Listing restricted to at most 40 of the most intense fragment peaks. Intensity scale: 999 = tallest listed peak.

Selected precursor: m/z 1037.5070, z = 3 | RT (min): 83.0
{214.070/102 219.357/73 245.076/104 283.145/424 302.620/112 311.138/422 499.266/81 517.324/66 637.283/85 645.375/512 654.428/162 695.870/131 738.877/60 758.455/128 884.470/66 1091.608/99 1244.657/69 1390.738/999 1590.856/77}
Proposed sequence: YFIEEFEGLDYNTVPSDSFVLPSWKK
Confidence: 0.60
Observed mass: 3109.499 Da
Annotation:
645.375: y5
758.455: y6
1091.608: y9
1390.738: y12
695.870: y12(2+)
1590.856: y14
311.138: b2
283.145: a2
499.266: int PSWK

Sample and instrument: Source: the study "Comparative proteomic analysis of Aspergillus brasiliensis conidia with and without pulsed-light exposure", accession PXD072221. Source species: Aspergillus brasiliensis CBS 101740. The protease used was trypsin. Instrument: Q Exactive HF.